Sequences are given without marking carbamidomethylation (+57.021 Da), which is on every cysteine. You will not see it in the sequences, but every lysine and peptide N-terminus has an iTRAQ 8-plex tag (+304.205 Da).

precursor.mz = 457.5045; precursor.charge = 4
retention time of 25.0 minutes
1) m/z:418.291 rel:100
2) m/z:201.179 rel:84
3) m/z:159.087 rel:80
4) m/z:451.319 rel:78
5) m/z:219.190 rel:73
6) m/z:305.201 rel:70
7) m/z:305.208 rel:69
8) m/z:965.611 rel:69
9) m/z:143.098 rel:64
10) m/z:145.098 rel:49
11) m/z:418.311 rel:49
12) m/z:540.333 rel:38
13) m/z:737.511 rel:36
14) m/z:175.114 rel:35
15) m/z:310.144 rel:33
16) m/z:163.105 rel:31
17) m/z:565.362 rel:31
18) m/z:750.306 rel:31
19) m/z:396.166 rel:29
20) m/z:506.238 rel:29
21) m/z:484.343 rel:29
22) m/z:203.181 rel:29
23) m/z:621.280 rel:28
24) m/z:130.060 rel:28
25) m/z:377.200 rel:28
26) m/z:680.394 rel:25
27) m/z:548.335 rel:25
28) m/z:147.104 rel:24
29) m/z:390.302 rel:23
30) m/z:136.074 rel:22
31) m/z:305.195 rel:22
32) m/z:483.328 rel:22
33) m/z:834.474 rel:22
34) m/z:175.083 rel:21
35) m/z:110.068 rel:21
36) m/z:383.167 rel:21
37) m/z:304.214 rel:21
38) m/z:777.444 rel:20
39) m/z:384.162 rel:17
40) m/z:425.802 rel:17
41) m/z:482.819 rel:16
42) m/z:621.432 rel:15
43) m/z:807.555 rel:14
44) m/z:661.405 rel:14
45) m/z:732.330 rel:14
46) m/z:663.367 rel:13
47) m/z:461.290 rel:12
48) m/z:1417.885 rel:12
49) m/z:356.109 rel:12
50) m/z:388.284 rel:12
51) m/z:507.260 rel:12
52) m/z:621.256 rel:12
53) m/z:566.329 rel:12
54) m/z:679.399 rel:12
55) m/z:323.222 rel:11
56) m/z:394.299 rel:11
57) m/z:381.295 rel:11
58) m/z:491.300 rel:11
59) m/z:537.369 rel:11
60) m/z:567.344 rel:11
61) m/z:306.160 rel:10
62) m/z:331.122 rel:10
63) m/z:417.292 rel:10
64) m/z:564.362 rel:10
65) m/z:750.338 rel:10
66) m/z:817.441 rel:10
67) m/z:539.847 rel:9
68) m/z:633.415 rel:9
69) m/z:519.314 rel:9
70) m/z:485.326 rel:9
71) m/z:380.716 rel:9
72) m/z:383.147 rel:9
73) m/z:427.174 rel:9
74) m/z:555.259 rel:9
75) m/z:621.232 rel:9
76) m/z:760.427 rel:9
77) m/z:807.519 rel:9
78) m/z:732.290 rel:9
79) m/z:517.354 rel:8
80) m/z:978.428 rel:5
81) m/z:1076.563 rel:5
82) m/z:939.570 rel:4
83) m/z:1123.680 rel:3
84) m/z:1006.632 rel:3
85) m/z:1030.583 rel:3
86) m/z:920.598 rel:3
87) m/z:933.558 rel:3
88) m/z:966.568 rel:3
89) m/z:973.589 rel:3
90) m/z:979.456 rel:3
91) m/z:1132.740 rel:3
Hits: {"IFWGGQGPNDK": "firm"}
Precursor error: -2.6 ppm | Precursor neutral mass: 1825.989 Da | Order not shown by the fragments: G4-Q6, N9-D10
Ions assigned: 380.716 [y4-NH3²⁺], 390.302 [a1], 418.291 [b1], 451.319 [y1], 537.369 [a2], 548.335 [y2-H2O], 565.362 [b2], 663.367 [y3-NH3], 680.394 [y3], 760.427 [y4-NH3], 777.444 [y4], 817.441 [y5-NH3], 834.474 [y5], 1076.563 [y8]

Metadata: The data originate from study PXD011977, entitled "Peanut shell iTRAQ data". organism=Arachis hypogaea. Sample details: run type: fraction series; material: shell; extract: high-pH reversed-phase peptide fraction; itraq channels: mixed treatment conditions. Proteins were cut into peptides with trypsin. Acquisition instrument: TripleTOF 5600.